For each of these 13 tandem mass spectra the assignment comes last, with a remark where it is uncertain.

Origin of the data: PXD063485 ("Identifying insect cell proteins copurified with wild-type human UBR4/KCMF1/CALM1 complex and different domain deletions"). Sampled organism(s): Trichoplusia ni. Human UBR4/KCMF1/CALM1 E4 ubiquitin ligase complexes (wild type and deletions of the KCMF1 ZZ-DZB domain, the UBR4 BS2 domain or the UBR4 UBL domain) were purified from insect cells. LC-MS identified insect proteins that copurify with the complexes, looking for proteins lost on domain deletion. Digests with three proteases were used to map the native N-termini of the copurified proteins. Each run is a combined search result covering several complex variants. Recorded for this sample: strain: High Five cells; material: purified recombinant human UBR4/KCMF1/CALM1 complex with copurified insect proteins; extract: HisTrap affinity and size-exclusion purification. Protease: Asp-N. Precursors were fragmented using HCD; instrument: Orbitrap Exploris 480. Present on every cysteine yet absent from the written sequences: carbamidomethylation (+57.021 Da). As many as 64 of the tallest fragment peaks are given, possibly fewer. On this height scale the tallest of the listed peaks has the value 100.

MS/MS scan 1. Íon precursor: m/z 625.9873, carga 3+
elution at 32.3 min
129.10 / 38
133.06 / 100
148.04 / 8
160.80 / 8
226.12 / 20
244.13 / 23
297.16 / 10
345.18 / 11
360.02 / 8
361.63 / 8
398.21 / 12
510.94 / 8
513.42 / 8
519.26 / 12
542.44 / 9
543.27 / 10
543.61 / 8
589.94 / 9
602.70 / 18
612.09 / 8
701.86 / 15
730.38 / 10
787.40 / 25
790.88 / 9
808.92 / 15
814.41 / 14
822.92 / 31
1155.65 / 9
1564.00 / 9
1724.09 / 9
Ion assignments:
133.06  y1
822.92  b16^2+
787.40  b15^2+
244.13  b2
226.12  b2-H2O
701.86  b13^2+
814.41  b16-NH3^2+
345.18  b3
730.38  b14^2+
Assignment: DKTSQAKEKASEVGNAVN [90%]

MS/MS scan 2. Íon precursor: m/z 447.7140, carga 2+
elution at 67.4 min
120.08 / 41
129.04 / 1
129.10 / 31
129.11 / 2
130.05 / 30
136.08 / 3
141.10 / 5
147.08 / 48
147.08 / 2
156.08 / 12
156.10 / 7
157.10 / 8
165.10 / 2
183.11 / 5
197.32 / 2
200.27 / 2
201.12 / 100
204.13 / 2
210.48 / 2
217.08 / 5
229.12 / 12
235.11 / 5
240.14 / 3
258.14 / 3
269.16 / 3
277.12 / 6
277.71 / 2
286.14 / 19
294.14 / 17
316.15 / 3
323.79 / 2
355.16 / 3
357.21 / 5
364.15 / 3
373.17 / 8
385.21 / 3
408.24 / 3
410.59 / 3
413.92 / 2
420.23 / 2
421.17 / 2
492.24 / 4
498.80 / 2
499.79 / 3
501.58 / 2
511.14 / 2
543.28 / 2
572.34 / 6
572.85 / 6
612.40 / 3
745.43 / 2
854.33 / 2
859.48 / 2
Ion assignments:
201.12  a2
147.08  y1
120.08  imm F
129.10  internal GV-CO
130.05  y1-NH3
286.14  b3
294.14  y2
229.12  b2
157.10  internal GV
373.17  internal GVTD
277.12  y2-NH3
217.08  internal TD
357.21  a4
385.21  b4
364.15  internal TDF
258.14  a3
316.15  internal VTD
Assignment: DIGVTDFQ [95%]

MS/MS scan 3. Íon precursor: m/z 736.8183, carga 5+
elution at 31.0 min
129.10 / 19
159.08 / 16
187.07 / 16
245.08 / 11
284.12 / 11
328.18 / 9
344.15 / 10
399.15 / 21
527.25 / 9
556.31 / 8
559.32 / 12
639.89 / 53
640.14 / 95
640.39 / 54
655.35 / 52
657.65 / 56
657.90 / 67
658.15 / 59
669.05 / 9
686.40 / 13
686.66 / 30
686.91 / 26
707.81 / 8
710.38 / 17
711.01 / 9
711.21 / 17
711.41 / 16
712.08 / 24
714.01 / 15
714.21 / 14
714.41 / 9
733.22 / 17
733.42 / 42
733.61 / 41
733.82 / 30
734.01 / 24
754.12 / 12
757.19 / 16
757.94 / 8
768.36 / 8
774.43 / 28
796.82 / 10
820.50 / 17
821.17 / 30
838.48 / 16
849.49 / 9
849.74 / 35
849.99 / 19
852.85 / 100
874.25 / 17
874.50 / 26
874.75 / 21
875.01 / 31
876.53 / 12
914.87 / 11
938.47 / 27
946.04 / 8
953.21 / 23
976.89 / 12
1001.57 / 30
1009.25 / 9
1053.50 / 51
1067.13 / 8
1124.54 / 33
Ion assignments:
852.85  y21^3+
655.35  b7
1053.50  b11
733.42  p-NH3^5+
733.61  p-NH3^5+ isotope
1124.54  b12
733.82  p-NH3^5+ 2nd isotope
774.43  y12^2+
938.47  b10
734.01  p-NH3^5+ 3rd isotope
953.21  y24^3+
399.15  internal PADD
710.38  y11^2+
733.22  p-H2O^5+
820.50  y20^3+
187.07  b2
838.48  y13^2+
159.08  a2
976.89  y25^3+
559.32  y13^3+
754.12  y18^3+
876.53  y22^3+
284.12  internal PAD
914.87  y23^3+
796.82  y19^3+
669.05  b20^3+
1009.25  y26^3+
527.25  b11^2+
328.18  b7^2+
946.04  y15^2+
Assignment: DAVARAAPADDAPAKKKLSKKKLARQKEKMMRE [90%]

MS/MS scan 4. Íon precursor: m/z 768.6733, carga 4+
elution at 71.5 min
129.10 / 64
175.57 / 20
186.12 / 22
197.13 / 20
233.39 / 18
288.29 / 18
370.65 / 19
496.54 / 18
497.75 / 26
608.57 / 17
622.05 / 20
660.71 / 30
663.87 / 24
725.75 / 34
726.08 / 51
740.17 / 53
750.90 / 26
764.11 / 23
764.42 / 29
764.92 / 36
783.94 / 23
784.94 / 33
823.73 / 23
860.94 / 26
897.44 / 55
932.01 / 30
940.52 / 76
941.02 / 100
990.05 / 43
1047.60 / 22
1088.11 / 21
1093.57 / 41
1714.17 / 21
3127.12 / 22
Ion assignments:
941.02  y15^2+ isotope
940.52  y15^2+
897.44  b8
726.08  y18^3+ isotope
990.05  y16^2+
1093.57  b10
725.75  y18^3+
932.01  y15-NH3^2+
764.42  p-NH3^4+
497.75  b9^2+
783.94  y12^2+
1088.11  y18^2+
Assignment: DAPNRETLPVVGQKQIHNRIQQLNFR [60%]

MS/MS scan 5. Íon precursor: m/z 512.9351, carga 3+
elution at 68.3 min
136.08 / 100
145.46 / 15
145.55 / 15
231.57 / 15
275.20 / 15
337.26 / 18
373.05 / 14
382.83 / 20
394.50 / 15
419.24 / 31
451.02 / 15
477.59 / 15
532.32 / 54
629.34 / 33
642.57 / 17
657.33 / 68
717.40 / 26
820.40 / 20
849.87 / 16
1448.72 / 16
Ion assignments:
136.08  imm Y
657.33  b7
532.32  y4
629.34  a7
419.24  y3
717.40  y6
820.40  b8
Assignment: DAVRSGAYGQLFRP [90%]

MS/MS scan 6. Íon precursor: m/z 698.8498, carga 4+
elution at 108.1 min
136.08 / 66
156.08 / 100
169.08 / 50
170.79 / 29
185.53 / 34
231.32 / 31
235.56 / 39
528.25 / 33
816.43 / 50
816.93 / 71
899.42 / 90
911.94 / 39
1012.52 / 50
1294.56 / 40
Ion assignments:
156.08  y1
899.42  b8
816.93  y14^2+ isotope
136.08  imm Y
816.43  y14^2+
528.25  b5
Assignment: DARNALEEYVYELRGKLSEGETLH [60%]

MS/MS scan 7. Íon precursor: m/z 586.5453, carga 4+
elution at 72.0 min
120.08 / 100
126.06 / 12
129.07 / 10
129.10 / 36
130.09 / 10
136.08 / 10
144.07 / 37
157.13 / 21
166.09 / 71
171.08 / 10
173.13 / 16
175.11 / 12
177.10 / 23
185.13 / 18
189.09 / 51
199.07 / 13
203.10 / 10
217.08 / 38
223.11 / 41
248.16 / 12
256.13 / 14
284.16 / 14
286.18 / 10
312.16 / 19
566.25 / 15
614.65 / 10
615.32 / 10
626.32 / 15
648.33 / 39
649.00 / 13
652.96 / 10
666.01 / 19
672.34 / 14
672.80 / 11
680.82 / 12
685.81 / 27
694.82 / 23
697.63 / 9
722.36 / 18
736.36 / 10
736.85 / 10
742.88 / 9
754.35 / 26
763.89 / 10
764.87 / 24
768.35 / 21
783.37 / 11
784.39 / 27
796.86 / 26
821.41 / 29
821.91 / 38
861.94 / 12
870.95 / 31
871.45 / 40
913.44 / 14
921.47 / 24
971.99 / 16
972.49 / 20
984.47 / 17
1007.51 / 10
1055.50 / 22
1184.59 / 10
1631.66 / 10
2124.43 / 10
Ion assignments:
189.09  a2
871.45  y16^2+ isotope
648.33  y18^3+
217.08  b2
821.91  y15^2+ isotope
129.10  y1-H2O
870.95  y16^2+
821.41  y15^2+
784.39  y7
921.47  y17^2+
1055.50  y10
972.49  y18^2+ isotope
312.16  b3-H2O
984.47  y9
971.99  y18^2+
626.32  y5
913.44  y8
199.07  b2-H2O
248.16  y2
861.94  y16-H2O^2+
175.11  y3^2+
136.08  imm Y
614.65  y17^3+
130.09  y1-NH3
1007.51  y19^2+
763.89  y14^2+
286.18  internal TLA
Assignment: DTLATTVDNTKKAAESAYNTTK [99%]

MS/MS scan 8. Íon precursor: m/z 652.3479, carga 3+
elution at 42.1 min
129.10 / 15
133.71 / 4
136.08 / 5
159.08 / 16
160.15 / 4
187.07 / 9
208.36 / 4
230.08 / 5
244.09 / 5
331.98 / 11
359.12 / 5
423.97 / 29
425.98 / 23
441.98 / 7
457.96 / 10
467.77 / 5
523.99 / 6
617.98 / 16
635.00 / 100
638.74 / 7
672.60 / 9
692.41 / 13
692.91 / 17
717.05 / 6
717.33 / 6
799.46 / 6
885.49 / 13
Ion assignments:
692.91  y13^2+ isotope
159.08  a2
692.41  y13^2+
187.07  b2
359.12  b4
244.09  b3
Assignment: DAGDNVAQNEVAKKRVAVA [60%]

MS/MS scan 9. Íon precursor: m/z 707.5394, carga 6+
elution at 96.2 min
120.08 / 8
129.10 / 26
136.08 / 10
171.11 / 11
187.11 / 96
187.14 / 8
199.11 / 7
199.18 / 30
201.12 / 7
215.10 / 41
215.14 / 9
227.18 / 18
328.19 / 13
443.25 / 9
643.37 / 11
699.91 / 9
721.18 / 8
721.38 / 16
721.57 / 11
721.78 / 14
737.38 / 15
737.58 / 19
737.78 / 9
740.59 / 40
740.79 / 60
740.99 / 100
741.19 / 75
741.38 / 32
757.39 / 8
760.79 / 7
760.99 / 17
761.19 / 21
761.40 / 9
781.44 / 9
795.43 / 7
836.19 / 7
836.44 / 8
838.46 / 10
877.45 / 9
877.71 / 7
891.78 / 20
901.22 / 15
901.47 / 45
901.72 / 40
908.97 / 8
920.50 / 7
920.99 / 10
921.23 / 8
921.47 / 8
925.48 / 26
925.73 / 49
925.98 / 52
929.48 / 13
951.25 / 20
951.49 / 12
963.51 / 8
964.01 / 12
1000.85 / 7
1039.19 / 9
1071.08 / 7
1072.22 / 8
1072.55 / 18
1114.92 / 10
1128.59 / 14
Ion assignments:
187.11  a2
215.10  b2
891.78  y20^3+
1128.59  y17^2+
328.19  b3
929.48  y21^3+
964.01  y14^2+ isotope
643.37  y9^2+
838.46  y12^2+
136.08  imm Y
781.44  y11^2+
699.91  y10^2+
963.51  y14^2+
120.08  imm F
795.43  y18^3+
1071.08  y16^2+
Assignment: DVIITPPYKVDNVLCEKDSKSYNYIKKFVERHWR [90%]

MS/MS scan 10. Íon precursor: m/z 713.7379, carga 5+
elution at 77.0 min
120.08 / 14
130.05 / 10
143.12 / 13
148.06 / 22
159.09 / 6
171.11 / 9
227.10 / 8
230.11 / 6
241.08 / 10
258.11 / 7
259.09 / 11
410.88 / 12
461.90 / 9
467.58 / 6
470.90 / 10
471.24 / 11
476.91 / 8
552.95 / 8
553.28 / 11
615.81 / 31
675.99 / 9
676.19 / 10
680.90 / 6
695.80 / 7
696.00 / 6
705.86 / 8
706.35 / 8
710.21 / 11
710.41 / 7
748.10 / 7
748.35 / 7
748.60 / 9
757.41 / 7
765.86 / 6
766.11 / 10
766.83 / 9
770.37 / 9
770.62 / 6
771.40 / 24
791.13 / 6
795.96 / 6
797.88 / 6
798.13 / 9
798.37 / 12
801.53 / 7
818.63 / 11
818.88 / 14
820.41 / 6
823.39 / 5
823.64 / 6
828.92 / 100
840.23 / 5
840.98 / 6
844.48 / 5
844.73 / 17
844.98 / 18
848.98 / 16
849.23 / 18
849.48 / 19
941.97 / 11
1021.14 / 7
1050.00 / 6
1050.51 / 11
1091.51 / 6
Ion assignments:
828.92  b13^2+
615.81  b9^2+
771.40  b12^2+
148.06  y1
120.08  imm F
410.88  b9^3+
553.28  b13^3+ isotope
259.09  y2-NH3
941.97  b15^2+
1050.51  b17^2+ isotope
130.05  y1-H2O
476.91  b11^3+
552.95  b13^3+
227.10  internal PE
706.35  b11-NH3^2+
705.86  b11-H2O^2+
258.11  y2-H2O
820.41  b13-NH3^2+
1050.00  b17^2+
159.09  imm W
230.11  internal QT
Assignment: DVRHQFRYQPTLDPESEFAWHHPDAQTQE [90%]

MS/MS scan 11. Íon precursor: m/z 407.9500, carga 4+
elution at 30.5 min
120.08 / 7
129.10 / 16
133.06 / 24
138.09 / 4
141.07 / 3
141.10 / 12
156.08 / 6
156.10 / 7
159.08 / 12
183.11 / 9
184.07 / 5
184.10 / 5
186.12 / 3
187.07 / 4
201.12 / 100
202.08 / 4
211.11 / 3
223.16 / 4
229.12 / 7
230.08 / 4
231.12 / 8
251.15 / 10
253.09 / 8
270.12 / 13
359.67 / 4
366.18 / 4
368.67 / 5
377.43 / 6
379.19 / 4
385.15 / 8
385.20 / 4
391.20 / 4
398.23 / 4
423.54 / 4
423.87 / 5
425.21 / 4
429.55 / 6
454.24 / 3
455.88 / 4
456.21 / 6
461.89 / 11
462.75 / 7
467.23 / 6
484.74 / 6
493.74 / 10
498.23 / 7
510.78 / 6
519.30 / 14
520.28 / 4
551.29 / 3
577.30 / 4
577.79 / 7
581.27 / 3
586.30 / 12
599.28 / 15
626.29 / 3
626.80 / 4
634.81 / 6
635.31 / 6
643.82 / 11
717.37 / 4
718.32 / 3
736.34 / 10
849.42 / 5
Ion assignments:
201.12  a2
133.06  y1
599.28  y5
270.12  y2
586.30  y10^2+
643.82  y11^2+
493.74  y8^2+
736.34  y6
251.15  internal HL
385.15  y3
253.09  y2-NH3
498.23  y4
577.79  y10-NH3^2+
229.12  b2
467.23  internal HTLD
635.31  y11-H2O^2+ isotope
429.55  y11^3+
634.81  y11-H2O^2+
484.74  y8-H2O^2+
184.07  y3-H2O^2+
368.67  y6^2+
849.42  y7
230.08  internal ND
202.08  internal ND-CO
359.67  y6-H2O^2+
223.16  internal HL-CO
366.18  internal LDH
577.30  y10-H2O^2+
391.20  y10^3+
425.21  y7^2+
379.19  y13^4+
581.27  y5-H2O
211.11  b2-H2O
186.12  internal GK
Assignment: DLNDGKHLHTLDHN [99%]

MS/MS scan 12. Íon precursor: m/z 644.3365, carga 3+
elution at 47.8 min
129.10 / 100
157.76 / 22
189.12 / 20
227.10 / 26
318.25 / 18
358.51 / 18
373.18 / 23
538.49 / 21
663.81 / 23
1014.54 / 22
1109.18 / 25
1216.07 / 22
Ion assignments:
373.18  b3
1014.54  y10
189.12  y2
Assignment: DEKTESKVPEVATEAKVA [60%]

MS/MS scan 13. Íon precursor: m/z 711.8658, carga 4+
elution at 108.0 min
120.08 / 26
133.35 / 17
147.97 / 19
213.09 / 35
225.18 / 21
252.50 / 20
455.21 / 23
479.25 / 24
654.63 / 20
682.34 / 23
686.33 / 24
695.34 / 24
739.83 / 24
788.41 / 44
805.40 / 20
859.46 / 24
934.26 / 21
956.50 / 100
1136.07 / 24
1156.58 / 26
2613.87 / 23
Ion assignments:
956.50  y9
788.41  y7
859.46  y8
695.34  b13^2+
686.33  b13-H2O^2+
682.34  b6
Assignment: DTLHKSGYSIESALSSLVPASGPVLCR [60%]